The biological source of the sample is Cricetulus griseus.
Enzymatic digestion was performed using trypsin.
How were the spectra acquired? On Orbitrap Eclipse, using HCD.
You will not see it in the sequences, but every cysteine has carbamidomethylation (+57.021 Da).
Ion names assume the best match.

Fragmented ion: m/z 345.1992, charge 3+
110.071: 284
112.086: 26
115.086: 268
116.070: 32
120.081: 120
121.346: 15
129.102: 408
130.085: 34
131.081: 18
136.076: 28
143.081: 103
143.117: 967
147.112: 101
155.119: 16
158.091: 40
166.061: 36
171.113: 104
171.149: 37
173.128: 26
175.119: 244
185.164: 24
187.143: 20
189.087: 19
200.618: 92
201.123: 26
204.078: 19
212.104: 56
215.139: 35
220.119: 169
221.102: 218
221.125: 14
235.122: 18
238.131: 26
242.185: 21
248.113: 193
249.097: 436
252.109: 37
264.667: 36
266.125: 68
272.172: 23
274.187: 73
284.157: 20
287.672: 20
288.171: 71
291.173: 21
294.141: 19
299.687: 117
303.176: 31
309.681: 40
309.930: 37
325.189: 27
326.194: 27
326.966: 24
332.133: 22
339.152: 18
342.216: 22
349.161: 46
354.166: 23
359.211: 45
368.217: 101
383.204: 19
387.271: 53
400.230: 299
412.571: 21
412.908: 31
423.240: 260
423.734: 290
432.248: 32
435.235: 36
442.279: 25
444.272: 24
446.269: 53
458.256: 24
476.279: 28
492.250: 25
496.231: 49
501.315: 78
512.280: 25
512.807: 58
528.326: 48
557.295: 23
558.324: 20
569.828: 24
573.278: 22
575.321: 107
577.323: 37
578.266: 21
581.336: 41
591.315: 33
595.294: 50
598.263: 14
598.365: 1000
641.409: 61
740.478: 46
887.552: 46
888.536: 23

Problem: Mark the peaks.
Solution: 175.119 -> y1+ | 274.187 -> y2+ | 387.271 -> y3+ | 501.315 -> y4+ | 598.365 -> y5+ | 299.687 -> y5++ | 368.217 -> y6++ | 432.248 -> y7++ | 326.194 -> y8+++ | 171.113 -> b2+ | 158.091 -> y1-NH3+ | 581.336 -> y5-NH3+ | 291.173 -> y5-NH3++ | 423.734 -> y7-NH3++ | 143.117 -> a2+ | 212.104 -> internal PN | 238.131 -> internal QH-CO | 266.125 -> internal QH | 325.189 -> internal PNI | 349.161 -> internal HPN | 110.071 -> imm. H | 112.086 -> imm. R-NH3

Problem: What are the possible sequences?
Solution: GLQHPNIVR
Chance of being right: 99%
Could also be: nothing close